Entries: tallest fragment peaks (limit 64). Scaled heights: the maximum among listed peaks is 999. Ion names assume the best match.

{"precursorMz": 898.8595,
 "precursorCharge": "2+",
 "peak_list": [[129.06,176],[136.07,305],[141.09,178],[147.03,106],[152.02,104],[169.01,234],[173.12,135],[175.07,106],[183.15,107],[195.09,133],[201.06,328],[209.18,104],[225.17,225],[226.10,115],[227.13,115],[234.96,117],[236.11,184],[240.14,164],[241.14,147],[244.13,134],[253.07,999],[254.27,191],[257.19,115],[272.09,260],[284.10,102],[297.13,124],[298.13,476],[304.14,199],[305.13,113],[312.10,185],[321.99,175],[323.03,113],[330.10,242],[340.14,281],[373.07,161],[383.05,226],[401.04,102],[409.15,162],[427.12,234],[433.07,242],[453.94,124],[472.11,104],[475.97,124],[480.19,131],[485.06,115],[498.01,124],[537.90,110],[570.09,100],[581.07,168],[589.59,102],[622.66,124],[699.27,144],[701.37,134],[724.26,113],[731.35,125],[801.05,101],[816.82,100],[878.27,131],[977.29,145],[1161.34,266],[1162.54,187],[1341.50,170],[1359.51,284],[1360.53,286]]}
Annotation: 253.07 b2; 1360.53 y11; 1359.51 y12-H3PO4; 340.14 b3; 433.07 y3; 225.17 a2; 304.14 y2; 312.10 a3; 409.15 a4; 878.27 y7-H3PO4; 731.35 y6-H3PO4; 175.07 y1
Peptide matches:
#1 DHSPTPSVFNS(ph)DEER [98%]
Elemental formula: C71H106N21O32P | Protein: Pre-mRNA 3'-end-processing factor FIP1 (Fip1l1, Q9D824) | Species: Mus musculus | Neutral mass: 1795.704 Da | Order taken from the database: D1-H2, T5-D12

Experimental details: Sample species: Mus musculus. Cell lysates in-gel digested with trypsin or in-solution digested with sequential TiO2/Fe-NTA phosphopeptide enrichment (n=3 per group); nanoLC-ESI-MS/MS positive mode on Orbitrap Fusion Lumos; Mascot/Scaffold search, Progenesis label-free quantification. The sample: material: endothelial cells; extract: phosphopeptide enrichment, TiO2. Source instrument: Orbitrap Fusion Lumos. Expect fragment mass errors of up to 0.5 m/z.